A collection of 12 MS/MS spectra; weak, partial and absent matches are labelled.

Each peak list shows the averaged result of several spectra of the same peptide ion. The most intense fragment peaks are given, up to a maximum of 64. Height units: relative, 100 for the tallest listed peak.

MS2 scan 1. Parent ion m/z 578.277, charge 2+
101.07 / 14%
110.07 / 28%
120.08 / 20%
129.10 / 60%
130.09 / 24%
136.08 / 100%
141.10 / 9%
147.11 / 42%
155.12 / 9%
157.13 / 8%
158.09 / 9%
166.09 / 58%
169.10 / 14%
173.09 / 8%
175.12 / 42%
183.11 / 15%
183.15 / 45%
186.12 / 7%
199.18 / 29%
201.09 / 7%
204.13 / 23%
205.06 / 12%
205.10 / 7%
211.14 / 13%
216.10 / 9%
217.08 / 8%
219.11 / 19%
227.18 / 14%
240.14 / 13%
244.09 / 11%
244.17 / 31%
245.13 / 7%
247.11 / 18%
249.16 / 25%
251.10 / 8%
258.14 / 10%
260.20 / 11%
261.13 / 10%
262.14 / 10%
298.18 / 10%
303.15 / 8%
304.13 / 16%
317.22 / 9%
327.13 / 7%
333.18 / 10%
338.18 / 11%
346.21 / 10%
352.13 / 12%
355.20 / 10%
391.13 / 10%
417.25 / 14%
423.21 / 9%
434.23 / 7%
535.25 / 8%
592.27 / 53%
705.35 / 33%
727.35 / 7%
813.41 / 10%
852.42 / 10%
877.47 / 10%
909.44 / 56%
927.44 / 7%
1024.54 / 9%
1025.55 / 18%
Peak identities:
- 120.08: Imm-F
- 158.09: y1-NH3
- 175.12: y1
- 183.11: b2-CH4SO
- 216.10: int GGT
- 240.14: b3-CH4SO
- 247.11: b2
- 304.13: b3
- 352.13: int M[Oxidation]GF
- 535.25: y5
- 592.27: y6
- 705.35: y7
- 852.42: y8
- 909.44: y9
Best hit: VM[Oxidation]GFIGGTSDR 0.99
Mods: oxidation on M2; Chemical formula: C48H78N14O17S; Calculated mass: 1154.5390 Da; Explained intensity: 27%; Cleavages seen: 6 of 10; Source protein: Transcription termination/antitermination protein NusG (nusG, P0AFG0)

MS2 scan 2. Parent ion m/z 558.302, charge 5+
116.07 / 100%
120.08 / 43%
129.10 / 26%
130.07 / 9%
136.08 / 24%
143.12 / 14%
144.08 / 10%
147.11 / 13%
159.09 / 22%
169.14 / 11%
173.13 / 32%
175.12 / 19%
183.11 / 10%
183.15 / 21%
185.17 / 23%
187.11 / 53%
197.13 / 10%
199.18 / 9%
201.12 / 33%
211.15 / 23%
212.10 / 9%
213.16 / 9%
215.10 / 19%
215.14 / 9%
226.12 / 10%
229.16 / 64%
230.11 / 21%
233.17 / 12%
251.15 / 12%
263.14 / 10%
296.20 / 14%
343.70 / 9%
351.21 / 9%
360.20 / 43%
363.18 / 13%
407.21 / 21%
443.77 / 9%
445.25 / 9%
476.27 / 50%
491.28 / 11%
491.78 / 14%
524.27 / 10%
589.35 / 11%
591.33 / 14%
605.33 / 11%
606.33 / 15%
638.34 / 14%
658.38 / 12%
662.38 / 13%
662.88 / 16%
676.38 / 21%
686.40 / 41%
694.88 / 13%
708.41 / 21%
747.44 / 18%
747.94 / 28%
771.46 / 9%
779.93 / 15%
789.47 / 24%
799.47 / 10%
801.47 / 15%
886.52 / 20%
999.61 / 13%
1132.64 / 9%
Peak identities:
- 129.10: y1-H2O
- 130.07: y2-NH3++
- 136.08: Imm-Y
- 147.11: y1
- 159.09: Imm-W
- 185.17: a2
- 213.16: b2
- 605.33: y16+++
- 1132.64: y10
Best hit: VIPSIAYTEPEVAWVGLTEKEAKEK 0.60

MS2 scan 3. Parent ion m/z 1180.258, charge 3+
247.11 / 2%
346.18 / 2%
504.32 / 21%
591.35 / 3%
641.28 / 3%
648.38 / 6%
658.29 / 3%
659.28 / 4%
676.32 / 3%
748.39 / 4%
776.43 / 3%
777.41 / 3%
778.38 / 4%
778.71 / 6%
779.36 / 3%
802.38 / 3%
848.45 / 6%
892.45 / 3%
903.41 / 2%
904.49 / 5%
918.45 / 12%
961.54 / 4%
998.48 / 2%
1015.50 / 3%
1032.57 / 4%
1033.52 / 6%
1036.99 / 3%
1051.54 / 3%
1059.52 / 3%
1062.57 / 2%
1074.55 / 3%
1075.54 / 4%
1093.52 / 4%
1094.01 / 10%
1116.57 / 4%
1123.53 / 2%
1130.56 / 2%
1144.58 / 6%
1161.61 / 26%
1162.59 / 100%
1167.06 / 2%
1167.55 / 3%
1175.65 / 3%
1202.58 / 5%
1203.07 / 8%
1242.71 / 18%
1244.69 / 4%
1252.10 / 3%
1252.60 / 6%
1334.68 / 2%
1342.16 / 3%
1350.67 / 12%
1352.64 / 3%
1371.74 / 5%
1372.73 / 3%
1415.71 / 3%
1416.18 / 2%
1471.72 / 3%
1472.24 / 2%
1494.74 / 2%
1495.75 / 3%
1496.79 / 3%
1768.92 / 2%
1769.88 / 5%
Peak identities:
- 777.41: y7
- 848.45: y8
- 961.54: y9
- 1032.57: y10
- 1062.57: b10
- 1175.65: b11
- 1242.71: y12
- 1371.74: y13
- 1372.73: y13 iso1
- 1769.88: b16
Best hit: VTSKPTSLTFLYSDNDPN[Deamidated]WEPIALATQSSLNK 0.45; VTSKPTSLTFLYSDN[Deamidated]DPNWEPIALATQSSLNK 0.45
Source protein: Probable D,D-dipeptide-binding periplasmic protein DdpA (ddpA, P76128)

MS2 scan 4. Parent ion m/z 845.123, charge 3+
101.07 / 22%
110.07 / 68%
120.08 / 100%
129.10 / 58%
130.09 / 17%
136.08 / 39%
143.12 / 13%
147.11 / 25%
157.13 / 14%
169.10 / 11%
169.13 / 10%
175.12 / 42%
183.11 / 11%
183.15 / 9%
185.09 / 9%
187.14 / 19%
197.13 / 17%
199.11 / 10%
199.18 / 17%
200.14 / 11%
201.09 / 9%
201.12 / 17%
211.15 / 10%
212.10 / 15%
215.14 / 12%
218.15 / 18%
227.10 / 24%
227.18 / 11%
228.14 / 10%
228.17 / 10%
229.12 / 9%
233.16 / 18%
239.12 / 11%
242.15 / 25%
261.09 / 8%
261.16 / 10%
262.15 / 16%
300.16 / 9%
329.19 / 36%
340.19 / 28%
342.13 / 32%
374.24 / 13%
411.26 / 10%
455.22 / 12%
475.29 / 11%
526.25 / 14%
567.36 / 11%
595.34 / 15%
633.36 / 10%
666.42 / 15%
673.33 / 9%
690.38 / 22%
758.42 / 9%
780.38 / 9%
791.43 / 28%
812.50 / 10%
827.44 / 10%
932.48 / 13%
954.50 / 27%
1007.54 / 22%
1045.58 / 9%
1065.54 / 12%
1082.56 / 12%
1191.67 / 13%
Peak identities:
- 101.07: Imm-Q
- 120.08: Imm-F
- 129.10: y1-H2O
- 130.09: y1-NH3
- 136.08: Imm-Y
- 147.11: y1
- 200.14: y2-H2O
- 201.12: y2-NH3
- 211.15: b2-NH3
- 218.15: y2
- 228.14: int GVA
- 228.17: b2
- 300.16: int DLA
- 340.19: int PEL
- 342.13: int PED
- 374.24: y4
- 455.22: int PEDL
- 475.29: y5
- 526.25: int PEDLA
- 567.36: b5
- 633.36: y7
- 666.42: b6
- 673.33: int PEDLAF
- 690.38: y8
- 791.43: y9
- 954.50: y10
- 1007.54: b9
- 1065.54: y11-NH3
- 1082.56: y11
- 1191.67: b11
Best hit: VKPELVPEDLAFLQYTGGTTGVAK 0.99
Mods: none; Chemical formula: C116H185N27O36; Calculated mass: 2532.3476 Da; Explained intensity: 54%; Cleavages seen: 14 of 23; Source protein: Long-chain-fatty-acid--CoA ligase (fadD, P69451)

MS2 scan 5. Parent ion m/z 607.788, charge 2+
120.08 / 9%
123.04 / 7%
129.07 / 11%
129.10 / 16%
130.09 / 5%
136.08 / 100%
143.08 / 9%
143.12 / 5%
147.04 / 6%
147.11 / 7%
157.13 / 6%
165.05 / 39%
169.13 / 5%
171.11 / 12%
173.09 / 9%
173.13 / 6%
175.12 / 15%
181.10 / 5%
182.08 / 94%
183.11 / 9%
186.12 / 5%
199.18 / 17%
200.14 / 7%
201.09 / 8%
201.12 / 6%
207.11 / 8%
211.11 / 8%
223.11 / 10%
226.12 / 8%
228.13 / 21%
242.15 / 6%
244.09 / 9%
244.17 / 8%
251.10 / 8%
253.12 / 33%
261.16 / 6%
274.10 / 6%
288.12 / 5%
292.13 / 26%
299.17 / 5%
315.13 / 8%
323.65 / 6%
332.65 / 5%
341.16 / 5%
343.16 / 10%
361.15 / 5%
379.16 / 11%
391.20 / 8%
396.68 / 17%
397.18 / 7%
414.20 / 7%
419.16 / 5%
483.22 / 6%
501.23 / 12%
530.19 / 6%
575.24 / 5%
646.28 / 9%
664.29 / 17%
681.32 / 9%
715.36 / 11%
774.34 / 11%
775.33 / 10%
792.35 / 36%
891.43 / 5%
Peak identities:
- 136.08: Imm-Y
- 143.08: int AA
- 143.12: int VA-CO
- 171.11: int VA
- 182.08: y1
- 200.14: a2
- 211.11: b2-NH3
- 223.11: int SY-CO
- 228.13: b2
- 242.15: int VAA
- 244.09: int QN[Deamidated]
- 251.10: int SY
- 253.12: y2
- 274.10: int N[Deamidated]AS
- 292.13: int YQ
- 299.17: int QVA
- 315.13: int QN[Deamidated]A
- 343.16: b3
- 361.15: int SYQ-H2O
- 379.16: int SYQ
- 391.20: int YQV
- 414.20: b4
- 483.22: b5-H2O
- 501.23: b5
- 646.28: b6-H2O
- 664.29: b6
- 774.34: b7-H2O
- 775.33: b7-NH3
- 792.35: b7
- 891.43: b8
Best hit: VQN[Deamidated]ASYQVAAY 0.99
Mods: deamidation on N3; Chemical formula: C54H79N13O19; Calculated mass: 1213.5615 Da; Explained intensity: 63%; Cleavages seen: 9 of 10

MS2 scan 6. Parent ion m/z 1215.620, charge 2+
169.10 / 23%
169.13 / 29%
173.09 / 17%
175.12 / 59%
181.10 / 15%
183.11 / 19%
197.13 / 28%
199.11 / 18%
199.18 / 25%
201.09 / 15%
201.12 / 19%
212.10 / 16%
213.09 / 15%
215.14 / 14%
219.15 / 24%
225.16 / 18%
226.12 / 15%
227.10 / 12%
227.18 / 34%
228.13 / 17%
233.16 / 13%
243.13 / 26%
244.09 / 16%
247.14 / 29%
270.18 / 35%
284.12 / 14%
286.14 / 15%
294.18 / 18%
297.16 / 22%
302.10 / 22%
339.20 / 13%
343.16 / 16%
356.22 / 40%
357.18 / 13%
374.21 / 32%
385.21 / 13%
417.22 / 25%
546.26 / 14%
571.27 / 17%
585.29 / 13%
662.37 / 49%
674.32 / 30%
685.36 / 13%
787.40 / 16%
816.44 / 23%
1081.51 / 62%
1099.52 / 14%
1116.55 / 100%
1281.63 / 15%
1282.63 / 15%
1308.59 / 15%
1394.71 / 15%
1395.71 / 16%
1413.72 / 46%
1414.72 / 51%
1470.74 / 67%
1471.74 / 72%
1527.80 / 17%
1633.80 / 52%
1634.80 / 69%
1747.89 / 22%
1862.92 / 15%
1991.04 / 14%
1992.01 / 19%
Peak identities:
- 175.12: y1
- 270.18: b3
- 302.10: int DAD
- 417.22: y3
- 546.26: y4
- 674.32: y6
- 787.40: y7
- 1099.52: y10-NH3
- 1116.55: y10
- 1395.71: y13-H2O
- 1413.72: y13
- 1414.72: y13 iso1
- 1470.74: y14
- 1471.74: y14 iso1
- 1633.80: y15
- 1634.80: y15 iso1
Best hit: VGILDADIYGPSIPTMLGAENQR 0.90
Mods: none; Chemical formula: C106H172N28O35S; Calculated mass: 2429.2261 Da; Explained intensity: 41%; Cleavages seen: 10 of 22; Source protein: Iron-sulfur cluster carrier protein (mrp, P0AF08)

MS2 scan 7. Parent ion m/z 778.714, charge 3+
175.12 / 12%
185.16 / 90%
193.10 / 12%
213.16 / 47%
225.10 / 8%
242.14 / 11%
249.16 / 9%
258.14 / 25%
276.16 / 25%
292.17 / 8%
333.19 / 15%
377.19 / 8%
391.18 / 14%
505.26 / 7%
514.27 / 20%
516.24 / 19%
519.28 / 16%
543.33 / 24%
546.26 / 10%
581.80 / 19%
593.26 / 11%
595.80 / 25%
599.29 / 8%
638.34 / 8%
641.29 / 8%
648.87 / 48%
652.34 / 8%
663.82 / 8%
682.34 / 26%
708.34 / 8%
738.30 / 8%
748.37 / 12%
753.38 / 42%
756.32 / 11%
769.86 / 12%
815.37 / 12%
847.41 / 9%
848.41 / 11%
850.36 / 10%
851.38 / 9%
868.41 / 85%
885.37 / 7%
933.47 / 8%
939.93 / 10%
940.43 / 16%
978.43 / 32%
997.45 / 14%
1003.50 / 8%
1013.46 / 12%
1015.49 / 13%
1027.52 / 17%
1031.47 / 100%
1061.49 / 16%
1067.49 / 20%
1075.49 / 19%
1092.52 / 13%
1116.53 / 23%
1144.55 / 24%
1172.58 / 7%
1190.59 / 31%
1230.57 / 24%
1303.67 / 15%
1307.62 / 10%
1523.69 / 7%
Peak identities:
- 185.16: a2
- 213.16: b2
- 258.14: y2-H2O
- 276.16: y2
- 292.17: int YK
- 377.19: y6++
- 391.18: y3
- 505.26: b9-H2O++
- 514.27: b9++
- 516.24: y8++
- 519.28: y4
- 595.80: b10++
- 652.34: b11++
- 682.34: y5
- 753.38: y6
- 851.38: y7-NH3
- 868.41: y7
- 939.93: y15++
- 940.43: y15++ iso1
- 997.45: y16++
- 1013.46: y8-H2O
- 1027.52: b9
- 1031.47: y8
- 1061.49: y17++
- 1144.55: y9
- 1172.58: b10-H2O
- 1190.59: b10
- 1303.67: b11
- 1307.62: y10
- 1523.69: y12
Best hit: VIKN[Deamidated]HFASEYIYN[Deamidated]AYKDEK 0.99
Mods: deamidation on N4 and deamidation on N13; Chemical formula: C108H156N24O34; Calculated mass: 2333.1216 Da; Explained intensity: 61%; Cleavages seen: 13 of 18; Source protein: Bifunctional aldehyde-alcohol dehydrogenase AdhE (adhE, P0A9Q7)

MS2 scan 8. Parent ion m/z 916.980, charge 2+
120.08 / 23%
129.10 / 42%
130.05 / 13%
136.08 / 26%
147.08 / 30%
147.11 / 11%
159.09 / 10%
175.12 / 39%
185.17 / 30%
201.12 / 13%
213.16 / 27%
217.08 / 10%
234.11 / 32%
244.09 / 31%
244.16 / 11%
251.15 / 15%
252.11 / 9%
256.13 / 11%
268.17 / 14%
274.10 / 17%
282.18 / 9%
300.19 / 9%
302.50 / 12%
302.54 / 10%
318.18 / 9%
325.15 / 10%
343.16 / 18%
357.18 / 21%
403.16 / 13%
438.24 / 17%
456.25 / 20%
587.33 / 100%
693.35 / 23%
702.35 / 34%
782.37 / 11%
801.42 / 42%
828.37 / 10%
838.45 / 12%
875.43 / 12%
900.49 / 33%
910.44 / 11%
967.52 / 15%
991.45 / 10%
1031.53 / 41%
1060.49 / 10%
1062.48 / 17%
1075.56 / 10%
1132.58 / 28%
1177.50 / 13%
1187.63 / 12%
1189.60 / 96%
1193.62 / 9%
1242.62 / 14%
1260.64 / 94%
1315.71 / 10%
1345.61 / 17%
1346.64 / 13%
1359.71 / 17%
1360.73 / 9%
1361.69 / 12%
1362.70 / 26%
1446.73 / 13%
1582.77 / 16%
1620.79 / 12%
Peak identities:
- 175.12: y1
- 185.17: a2
- 201.12: int LS
- 213.16: b2
- 282.18: b3-H2O
- 300.19: b3
- 456.25: b5-H2O
- 587.33: y6
- 702.35: y7
- 801.42: y8
- 900.49: y9
- 1031.53: y10
- 1132.58: y11
- 1189.60: y12
- 1242.62: y13-H2O
- 1260.64: y13
- 1359.71: y14
- 1446.73: y15
- 1620.79: y17
Best hit: VLSSSVAGTMVVDGGGLQR 0.99
Mods: none; Chemical formula: C76H133N23O27S; Calculated mass: 1831.9462 Da; Explained intensity: 49%; Cleavages seen: 13 of 18; Source protein: Low-affinity inorganic phosphate transporter PitA (pitA, P0AFJ7)

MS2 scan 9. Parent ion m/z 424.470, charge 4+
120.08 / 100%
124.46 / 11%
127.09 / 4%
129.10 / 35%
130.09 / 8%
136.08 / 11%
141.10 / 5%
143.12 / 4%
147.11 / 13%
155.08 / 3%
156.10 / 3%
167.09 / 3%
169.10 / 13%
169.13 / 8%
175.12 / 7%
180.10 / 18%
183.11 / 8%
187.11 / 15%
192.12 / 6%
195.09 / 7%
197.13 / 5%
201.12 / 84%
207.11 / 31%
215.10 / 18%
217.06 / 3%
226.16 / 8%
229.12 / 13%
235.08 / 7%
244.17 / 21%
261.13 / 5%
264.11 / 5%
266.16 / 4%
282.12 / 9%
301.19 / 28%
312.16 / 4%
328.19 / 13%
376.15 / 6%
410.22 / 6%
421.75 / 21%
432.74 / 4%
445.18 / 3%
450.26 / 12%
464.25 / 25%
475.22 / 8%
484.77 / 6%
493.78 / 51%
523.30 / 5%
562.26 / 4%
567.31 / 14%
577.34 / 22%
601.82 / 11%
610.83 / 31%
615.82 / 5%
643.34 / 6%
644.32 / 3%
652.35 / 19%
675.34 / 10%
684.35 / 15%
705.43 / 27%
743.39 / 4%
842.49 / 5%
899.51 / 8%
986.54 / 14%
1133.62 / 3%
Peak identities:
- 120.08: Imm-F
- 127.09: int GP-CO
- 129.10: y1-H2O
- 130.09: y1-NH3
- 136.08: Imm-Y
- 147.11: y1
- 155.08: int GP
- 167.09: int GH-CO
- 187.11: a2
- 195.09: int GH
- 201.12: int DL-CO
- 215.10: b2
- 217.06: int M[Oxidation]S-H2O
- 226.16: y2-H2O
- 229.12: int DL
- 235.08: int M[Oxidation]S
- 244.17: y2
- 261.13: int LM[Oxidation]
- 264.11: int SGH-H2O
- 266.16: int HK
- 282.12: int SGH
- 301.19: y3
- 328.19: b3
- 376.15: int DLM[Oxidation]
- 410.22: int SGHK
- 421.75: y7++
- 450.26: y8++
- 464.25: y4
- 475.22: b4
- 484.77: y9-H2O++
- 493.78: y9++
- 562.26: b5
- 567.31: y10++
- 577.34: y5
- 601.82: y11-H2O++
- 610.83: y11++
- 652.35: y12-CH4SO++
- 675.34: y12-H2O++
- 684.35: y12++
- 705.43: y6
- 842.49: y7
- 899.51: y8
- 986.54: y9
- 1133.62: y10
Best hit: VDLM[Oxidation]SFSGHKIYGPK 0.99
Mods: oxidation on M4; Chemical formula: C77H119N19O22S; Calculated mass: 1693.8498 Da; Explained intensity: 83%; Cleavages seen: 13 of 14; Source protein: Cysteine desulfurase IscS (iscS, P0A6B7)

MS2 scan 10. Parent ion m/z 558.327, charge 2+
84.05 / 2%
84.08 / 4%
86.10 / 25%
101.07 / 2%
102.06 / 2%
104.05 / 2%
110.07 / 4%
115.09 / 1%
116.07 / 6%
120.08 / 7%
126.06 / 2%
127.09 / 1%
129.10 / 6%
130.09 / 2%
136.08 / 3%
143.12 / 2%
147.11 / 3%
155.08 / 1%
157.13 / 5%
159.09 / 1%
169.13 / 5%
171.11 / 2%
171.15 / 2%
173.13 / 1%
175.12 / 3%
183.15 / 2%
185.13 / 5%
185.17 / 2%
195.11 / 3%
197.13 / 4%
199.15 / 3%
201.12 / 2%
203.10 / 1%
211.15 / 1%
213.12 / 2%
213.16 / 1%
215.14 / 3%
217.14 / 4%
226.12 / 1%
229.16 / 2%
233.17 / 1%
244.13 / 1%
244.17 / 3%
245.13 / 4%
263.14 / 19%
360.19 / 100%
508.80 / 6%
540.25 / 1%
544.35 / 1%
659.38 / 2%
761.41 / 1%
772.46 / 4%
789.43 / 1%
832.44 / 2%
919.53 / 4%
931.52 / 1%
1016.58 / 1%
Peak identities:
- 84.05: Imm-Q-NH3
- 84.08: Imm-K-NH3
- 86.10: Imm-L/I
- 101.07: Imm-Q
- 120.08: Imm-F
- 129.10: y1-H2O
- 130.09: y1-NH3
- 147.11: y1
- 169.13: a2
- 197.13: b2
- 508.80: y9++
- 544.35: y5
- 659.38: y6
- 772.46: y7
- 919.53: y8
- 1016.58: y9
Best hit: VPFLDGQVIK 0.99
Mods: none; Chemical formula: C53H86N12O14; Calculated mass: 1114.6386 Da; Explained intensity: 28%; Cleavages seen: 6 of 9; Source protein: Ribosome maturation factor RimM (rimM, P0A7X6)

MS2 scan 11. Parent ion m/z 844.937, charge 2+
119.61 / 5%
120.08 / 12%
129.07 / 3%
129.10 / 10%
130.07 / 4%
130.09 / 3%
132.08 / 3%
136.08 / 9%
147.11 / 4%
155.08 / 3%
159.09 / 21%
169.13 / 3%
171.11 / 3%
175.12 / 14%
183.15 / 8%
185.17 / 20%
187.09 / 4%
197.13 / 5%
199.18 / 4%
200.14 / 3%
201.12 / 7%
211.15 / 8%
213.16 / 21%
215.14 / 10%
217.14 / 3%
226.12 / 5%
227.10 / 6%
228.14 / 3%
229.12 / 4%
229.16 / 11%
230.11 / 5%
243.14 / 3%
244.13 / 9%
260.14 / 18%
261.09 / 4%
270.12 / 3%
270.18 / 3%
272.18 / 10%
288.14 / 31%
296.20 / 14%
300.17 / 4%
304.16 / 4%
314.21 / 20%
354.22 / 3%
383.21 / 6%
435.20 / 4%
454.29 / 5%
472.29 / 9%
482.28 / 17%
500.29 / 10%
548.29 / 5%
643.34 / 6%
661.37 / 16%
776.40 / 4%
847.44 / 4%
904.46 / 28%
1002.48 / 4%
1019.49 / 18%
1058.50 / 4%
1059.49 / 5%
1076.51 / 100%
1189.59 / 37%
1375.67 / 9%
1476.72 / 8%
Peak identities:
- 129.07: int GA
- 159.09: Imm-W
- 171.11: int IG
- 175.12: y1
- 185.17: a2
- 197.13: int IT-H2O
- 201.12: int DI-CO
- 213.16: b2
- 215.14: int IT
- 229.12: int DI
- 260.14: int TW-CO
- 261.09: int ME
- 270.12: int TW-H2O
- 272.18: int WI-CO
- 288.14: int TW
- 296.20: b3-H2O
- 300.17: int WI
- 304.16: y2
- 314.21: b3
- 435.20: y3
- 472.29: a4
- 482.28: b4-H2O
- 500.29: b4
- 548.29: y4
- 661.37: y5
- 776.40: y6
- 847.44: y7
- 904.46: y8
- 1019.49: y9
- 1058.50: y10-H2O
- 1059.49: y10-H2O iso1
- 1076.51: y10
- 1189.59: y11
- 1375.67: y12
- 1476.72: y13
Best hit: VITWIGN[Deamidated]GADILMER 0.99
Mods: deamidation on N7; Chemical formula: C75H121N19O23S; Calculated mass: 1687.8603 Da; Explained intensity: 76%; Cleavages seen: 13 of 14

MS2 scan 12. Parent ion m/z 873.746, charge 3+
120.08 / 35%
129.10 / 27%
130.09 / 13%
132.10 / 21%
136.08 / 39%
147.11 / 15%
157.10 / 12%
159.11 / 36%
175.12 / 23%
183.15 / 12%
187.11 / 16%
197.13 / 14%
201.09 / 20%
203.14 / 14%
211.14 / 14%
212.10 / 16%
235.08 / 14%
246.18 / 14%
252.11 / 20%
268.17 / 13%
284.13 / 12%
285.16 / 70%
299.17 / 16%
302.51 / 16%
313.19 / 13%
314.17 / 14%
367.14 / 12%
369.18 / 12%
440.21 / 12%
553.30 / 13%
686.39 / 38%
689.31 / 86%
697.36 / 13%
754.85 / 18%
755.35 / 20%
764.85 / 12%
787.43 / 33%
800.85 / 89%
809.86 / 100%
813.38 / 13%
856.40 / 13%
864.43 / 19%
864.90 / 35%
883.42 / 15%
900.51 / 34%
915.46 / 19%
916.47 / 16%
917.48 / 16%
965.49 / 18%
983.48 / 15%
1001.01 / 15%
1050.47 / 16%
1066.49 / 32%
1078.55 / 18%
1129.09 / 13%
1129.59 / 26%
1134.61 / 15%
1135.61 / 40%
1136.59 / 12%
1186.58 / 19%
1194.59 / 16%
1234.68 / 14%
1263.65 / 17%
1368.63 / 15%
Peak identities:
- 120.08: Imm-F
- 129.10: a2
- 132.10: y1
- 136.08: Imm-Y
- 157.10: b2
- 203.14: y2
- 285.16: b3
- 313.19: y3-H2O
- 314.17: y3-NH3
- 856.40: b15++
- 1368.63: b12
Best hit: VGQIDGEAWHQFSQQYNAQTQAL 0.90
Mods: none; Chemical formula: C115H167N33O38; Calculated mass: 2618.2150 Da; Explained intensity: 19%; Cleavages seen: 6 of 22; Source protein: Protein YdgA (ydgA, P77804)

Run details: Sampled organism(s): Escherichia coli. Acquired with HCD fragmentation.